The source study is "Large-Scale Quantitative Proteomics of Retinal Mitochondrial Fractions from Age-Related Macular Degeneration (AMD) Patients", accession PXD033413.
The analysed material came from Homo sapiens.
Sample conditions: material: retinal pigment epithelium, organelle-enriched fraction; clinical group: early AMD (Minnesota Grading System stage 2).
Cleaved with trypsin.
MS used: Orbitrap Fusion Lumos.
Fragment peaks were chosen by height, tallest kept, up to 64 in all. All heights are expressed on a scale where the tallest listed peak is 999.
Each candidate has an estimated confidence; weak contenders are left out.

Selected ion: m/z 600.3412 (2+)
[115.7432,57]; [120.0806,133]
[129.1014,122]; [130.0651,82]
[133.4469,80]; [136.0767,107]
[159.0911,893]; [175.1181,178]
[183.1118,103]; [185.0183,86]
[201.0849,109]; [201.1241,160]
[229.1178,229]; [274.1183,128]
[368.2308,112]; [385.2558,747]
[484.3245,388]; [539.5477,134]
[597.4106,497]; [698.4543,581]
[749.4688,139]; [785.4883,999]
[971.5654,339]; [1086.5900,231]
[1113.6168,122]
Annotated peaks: immonium W (159.09), y1+ (175.12), a2+ (201.12), b2+ (229.12), int WS (274.12), y3-NH3+ (368.23), y3+ (385.26), y4+ (484.32), y5+ (597.41), y6+ (698.45), y7+ (785.49), y8+ (971.57), y9+ (1086.59)
Candidate sequences: {"LDWSTLVPLR": 0.99}
Elemental formula: C56H90N14O15 | Mass error: -2.6 ppm | Explained intensity: 81% | Protein: Beta-galactosidase-1-like protein 2 (GLB1L2, Q8IW92) | Species: Homo sapiens | Order taken from the database: P8-L9